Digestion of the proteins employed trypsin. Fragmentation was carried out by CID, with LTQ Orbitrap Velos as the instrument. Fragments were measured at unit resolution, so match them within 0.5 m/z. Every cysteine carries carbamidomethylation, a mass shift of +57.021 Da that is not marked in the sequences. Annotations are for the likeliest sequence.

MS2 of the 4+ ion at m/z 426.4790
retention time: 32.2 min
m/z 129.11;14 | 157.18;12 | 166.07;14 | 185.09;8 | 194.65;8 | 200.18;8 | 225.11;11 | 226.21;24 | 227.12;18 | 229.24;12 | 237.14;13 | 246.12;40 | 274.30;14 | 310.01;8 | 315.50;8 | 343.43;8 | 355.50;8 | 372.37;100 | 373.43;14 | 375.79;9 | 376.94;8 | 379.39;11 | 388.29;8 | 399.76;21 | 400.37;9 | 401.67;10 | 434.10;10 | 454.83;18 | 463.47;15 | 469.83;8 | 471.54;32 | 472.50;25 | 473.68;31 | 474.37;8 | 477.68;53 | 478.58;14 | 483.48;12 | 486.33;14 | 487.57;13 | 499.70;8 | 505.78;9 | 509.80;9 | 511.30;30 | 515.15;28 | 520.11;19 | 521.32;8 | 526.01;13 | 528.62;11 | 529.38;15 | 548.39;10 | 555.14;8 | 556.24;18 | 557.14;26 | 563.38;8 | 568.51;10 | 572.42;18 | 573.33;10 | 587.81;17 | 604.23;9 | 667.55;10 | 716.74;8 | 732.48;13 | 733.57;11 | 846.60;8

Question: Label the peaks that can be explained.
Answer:
mz,ion
372.37,y(3)
572.42,y(5)
732.48,y(6)
473.68,y(8)^2
274.30,b(2)
388.29,b(3)
194.65,b(3)^2
315.50,b(5)^2
379.39,b(6)^2
486.33,b(8)^2
471.54,y(12)-H2O^3
246.12,a(2)
373.43,y(3)+i

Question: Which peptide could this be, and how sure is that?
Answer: CLNIKQDVCSLPKK
How sure: firm
Alternative assignments: none in contention

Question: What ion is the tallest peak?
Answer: Peak m/z 372.37 -> y(3): the last 3 residues (PKK), charge 1+.

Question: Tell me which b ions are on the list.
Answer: b2, b3, b5, b6 and b8.

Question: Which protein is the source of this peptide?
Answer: Pancreatic trypsin inhibitor (PTI, A0A8D0PCG2), residues 126 to 139; number of other genes with the same peptide: 6.